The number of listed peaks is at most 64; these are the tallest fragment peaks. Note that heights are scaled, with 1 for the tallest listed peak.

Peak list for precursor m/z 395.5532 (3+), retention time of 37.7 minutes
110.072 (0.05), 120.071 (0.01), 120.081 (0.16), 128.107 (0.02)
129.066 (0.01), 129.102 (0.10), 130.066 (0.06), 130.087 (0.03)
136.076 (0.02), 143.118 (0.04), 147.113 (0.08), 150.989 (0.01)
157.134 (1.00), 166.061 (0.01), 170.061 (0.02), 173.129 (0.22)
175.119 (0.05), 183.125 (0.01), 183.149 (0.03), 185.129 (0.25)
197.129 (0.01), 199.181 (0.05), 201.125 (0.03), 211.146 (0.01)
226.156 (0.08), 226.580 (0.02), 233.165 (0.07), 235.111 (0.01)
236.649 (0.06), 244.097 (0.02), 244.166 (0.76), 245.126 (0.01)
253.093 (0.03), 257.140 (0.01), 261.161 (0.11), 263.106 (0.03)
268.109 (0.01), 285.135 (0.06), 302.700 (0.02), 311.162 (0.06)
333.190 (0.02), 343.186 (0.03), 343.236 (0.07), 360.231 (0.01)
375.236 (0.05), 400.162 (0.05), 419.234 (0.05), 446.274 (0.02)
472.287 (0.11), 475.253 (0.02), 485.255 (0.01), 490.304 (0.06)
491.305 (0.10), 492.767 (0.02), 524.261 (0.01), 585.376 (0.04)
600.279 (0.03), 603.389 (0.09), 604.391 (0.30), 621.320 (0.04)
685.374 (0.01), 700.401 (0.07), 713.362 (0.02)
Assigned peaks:
y1 +R	175.119
y3 +IS	375.236
y4 +P	472.287
y4²⁺	236.649
y5 +L	585.376
y6 +D	700.401
y7²⁺ +H	419.234
y8²⁺ +F	492.767
b2 +SI	201.125
b4 +FH	485.255
b5 +D	600.279
b6 +L	713.362
y2-NH3	245.126
a2	173.129
a6	685.374
FHD internal	400.162
immonium H	110.072
immonium F	120.081
Match: SIFHDLPISR - 95%
Monoisotopic mass: 1183.6350 Da
Precursor error: +2.4 ppm
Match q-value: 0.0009
Precursor neutral mass: 1183.638 Da
Cleavage: one end was not made by the enzyme
Order taken from the database: S1-I2, I8-S9

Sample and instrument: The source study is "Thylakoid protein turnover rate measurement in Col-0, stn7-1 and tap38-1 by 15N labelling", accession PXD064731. The sample was taken from Arabidopsis thaliana. Sample conditions: strain: Col-0; genotype: wild type; treatment: 15N metabolic labelling. The peptides result from digestion with trypsin. How were the spectra acquired? On Orbitrap Exploris 240, using HCD.